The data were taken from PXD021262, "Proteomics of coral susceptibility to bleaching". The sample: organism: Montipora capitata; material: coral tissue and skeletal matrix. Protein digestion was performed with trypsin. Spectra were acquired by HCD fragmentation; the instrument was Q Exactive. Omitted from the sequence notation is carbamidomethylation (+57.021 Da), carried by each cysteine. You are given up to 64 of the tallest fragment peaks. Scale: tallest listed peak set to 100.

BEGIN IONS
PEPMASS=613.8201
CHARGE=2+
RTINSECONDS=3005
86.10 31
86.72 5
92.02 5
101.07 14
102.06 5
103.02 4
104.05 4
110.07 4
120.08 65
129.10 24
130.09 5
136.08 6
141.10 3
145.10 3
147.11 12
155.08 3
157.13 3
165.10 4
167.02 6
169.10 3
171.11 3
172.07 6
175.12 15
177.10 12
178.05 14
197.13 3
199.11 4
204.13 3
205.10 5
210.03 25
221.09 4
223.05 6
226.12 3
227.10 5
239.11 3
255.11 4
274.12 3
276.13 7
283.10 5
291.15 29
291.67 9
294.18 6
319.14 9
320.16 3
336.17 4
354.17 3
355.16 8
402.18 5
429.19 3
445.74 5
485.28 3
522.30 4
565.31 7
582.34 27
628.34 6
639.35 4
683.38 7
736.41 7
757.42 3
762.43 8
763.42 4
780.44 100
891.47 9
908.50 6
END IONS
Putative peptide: GGGFQPTPGGPVR [near certain, 99%]
Modifications: none
Calculated mass: 1225.6204 Da
Mass error: +4.3 ppm
Cleavages seen: 7 of 12
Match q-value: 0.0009
Measured neutral mass: 1225.626 Da
Peak identities: imm Q = 101.07; imm F = 120.08; internal PG = 155.08; internal PT-CO = 171.11; b3 = 172.07; y1 = 175.12; internal GF-CO = 177.10; internal PV = 197.13; internal PT = 199.11; internal GF = 205.10; internal QP = 226.12; internal FQ = 276.13; a4 = 291.15; y6++ = 291.67; b4 = 319.14; b5-H2O = 429.19; y9-H2O++ = 445.74; y5 = 485.28; y6-NH3 = 565.31; y6 = 582.34; y7 = 683.38; y8-H2O = 762.43; y8 = 780.44; y9-NH3 = 891.47; y9 = 908.50